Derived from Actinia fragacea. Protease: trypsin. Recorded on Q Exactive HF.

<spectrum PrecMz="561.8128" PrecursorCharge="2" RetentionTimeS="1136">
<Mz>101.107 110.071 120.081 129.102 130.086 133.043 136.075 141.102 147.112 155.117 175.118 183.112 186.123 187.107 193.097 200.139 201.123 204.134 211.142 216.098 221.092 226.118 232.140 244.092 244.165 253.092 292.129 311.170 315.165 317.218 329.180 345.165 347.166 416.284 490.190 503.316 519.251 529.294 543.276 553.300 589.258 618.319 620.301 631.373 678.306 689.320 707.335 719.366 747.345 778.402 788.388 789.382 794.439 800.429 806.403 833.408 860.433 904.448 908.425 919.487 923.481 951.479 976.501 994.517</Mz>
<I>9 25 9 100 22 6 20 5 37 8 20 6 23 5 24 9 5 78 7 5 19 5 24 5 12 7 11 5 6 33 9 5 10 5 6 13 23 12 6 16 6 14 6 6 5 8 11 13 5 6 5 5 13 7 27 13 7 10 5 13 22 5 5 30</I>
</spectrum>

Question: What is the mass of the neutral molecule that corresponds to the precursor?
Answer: Neutral mass: 1121.611 Da; formula: (m/z − 1.00728) × 2.

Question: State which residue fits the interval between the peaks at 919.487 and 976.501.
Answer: The peaks are 57.014 apart, matching glycine (G) with residue mass 57.021.

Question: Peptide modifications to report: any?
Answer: No, none to report.

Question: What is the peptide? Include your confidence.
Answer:
1. KAEYQSVLGK, 99%

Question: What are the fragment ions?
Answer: 147.112 is y1, 204.134 is y2, 317.218 is y3, 416.284 is y4, 503.316 is y5, 631.373 is y6, 794.439 is y7, 923.481 is y8, 994.517 is y9, 200.139 is b2, 329.180 is b3, 620.301 is b5, 707.335 is b6, 806.403 is b7, 919.487 is b8, 976.501 is b9, 129.102 is y1-H2O, 130.086 is y1-NH3, 186.123 is y2-H2O, 187.107 is y2-NH3, 183.112 is b2-NH3, 311.170 is b3-H2O, 689.320 is b6-H2O, 345.165 is b6-H2O++, 788.388 is b7-H2O, 789.382 is b7-NH3, 101.107 is a1, 778.402 is a7, 553.300 is p-NH3++, 216.098 is int QS, 292.129 is int YQ, 315.165 is int QSV, 136.075 is immonium Y

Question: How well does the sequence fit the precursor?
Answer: The mass error is +2.6 ppm, as the calculated m/z is 561.8113.

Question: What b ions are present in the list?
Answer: b2, b3, b5, b6, b7, b8 and b9.

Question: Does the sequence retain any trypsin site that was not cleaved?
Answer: n = 1; after K1.